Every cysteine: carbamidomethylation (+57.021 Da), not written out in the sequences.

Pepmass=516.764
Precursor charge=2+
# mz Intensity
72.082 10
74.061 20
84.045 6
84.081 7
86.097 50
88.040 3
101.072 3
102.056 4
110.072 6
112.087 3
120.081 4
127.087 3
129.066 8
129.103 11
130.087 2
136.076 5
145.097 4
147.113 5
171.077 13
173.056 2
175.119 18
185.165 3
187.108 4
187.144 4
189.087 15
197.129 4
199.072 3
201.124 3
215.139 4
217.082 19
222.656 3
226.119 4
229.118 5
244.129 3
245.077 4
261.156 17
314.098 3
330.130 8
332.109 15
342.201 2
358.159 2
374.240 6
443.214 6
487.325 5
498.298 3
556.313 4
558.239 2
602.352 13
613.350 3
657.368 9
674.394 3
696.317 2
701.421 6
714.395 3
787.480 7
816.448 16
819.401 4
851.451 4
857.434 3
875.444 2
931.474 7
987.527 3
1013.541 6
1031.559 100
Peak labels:
147.113: y1+ +K
261.156: y2+ +N
374.240: y3+ +I
487.325: y4+ +L
602.352: y5+ +D
701.421: y6+ +V
816.448: y7+ +D
931.474: y8+ +D
217.082: b2+ +TD
332.109: b3+ +D
129.103: y1-H2O+
130.087: y1-NH3+
244.129: y2-NH3+
199.072: b2-H2O+
314.098: b3-H2O+
74.061: a1+
189.087: a2+
201.124: internal-DL-CO
229.118: internal-DL
330.130: internal-DDV
342.201: internal-DLI
443.214: internal-DVDL
72.082: imm(V)
84.081: imm(K-NH3)
86.097: imm(L/I)
88.040: imm(D)
Sequence: TDDVDLINK [99%]
Mods: none
Calculated monoisotopic mass: 1031.5135 Da
Cleavages seen: 8 of 8
Protein match: Hydroxyacylglutathione hydrolase (gloB, A0A7H8U8L8)

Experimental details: The sample under study is from Enterobacter cloacae. Recorded for this sample: strain: ATCC 23355; material: cell lysate; extract: streptavidin enrichment of click-labelled proteins. The enzyme used for digestion was trypsin. Mass spectrometer: Q Exactive Plus. Charge deconvolution was applied to those fragments whose charge was readable.